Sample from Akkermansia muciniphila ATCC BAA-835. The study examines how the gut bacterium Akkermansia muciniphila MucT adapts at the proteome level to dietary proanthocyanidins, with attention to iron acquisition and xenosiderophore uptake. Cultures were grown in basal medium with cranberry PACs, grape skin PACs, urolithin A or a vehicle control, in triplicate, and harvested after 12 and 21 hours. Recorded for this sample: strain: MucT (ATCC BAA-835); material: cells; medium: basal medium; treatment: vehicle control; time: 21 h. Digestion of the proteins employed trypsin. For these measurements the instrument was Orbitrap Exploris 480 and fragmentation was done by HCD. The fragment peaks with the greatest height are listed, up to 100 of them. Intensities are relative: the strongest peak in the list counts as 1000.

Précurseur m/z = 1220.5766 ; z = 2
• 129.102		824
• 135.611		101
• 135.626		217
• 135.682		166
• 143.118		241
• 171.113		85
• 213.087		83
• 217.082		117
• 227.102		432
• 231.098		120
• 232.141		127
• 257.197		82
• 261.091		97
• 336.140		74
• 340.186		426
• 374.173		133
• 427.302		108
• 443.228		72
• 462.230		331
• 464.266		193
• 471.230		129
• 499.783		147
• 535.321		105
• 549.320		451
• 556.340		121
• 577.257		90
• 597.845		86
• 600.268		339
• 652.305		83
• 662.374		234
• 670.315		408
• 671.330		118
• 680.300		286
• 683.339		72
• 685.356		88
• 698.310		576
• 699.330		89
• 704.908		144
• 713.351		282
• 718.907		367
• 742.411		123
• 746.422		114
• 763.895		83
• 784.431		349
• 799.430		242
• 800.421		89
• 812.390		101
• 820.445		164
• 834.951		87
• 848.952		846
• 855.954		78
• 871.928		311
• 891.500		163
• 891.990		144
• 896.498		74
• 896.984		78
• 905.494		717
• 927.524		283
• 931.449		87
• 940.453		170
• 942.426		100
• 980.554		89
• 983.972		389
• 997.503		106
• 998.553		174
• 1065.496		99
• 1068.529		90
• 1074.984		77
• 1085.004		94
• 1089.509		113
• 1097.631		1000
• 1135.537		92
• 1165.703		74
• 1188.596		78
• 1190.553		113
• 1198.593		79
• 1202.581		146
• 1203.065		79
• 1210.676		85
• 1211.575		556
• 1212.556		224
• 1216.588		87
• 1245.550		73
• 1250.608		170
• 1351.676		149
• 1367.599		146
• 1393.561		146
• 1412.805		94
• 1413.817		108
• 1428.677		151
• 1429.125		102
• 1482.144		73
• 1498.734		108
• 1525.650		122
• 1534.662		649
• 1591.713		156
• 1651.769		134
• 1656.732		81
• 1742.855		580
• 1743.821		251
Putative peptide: GITSDSHPFFTGKNQFVDTEGR (99%)
Backbone bonds with an ion: 12 of 21
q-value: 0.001
Protein: 50S ribosomal protein L31 (Amuc_1430, B2UKX9)
Protein positions: 66-87
Cleavage: one end was not made by the enzyme
Order not shown by the fragments: G1-I2, S4-D5, P8-F9, G12-K13, N14-V17, T19-E20, G21-R22
Peaks accounted for: 143.118 a2; 171.113 b2; 232.141 y2; 462.230 y4; 577.257 y5; 670.315 a7; 680.300 b7-18; 698.310 b7; 871.928 y15^2+; 931.449 y16-18^2+; 940.453 y16^2+; 942.426 b9; 983.972 y17^2+; 1065.496 y9; 1085.004 y19^2+; 1089.509 b10; 1135.537 y20^2+; 1190.553 b11; 1211.575 parent-18^2+; 1250.608 y11; 1351.676 y12; 1498.734 y13; 1742.855 y15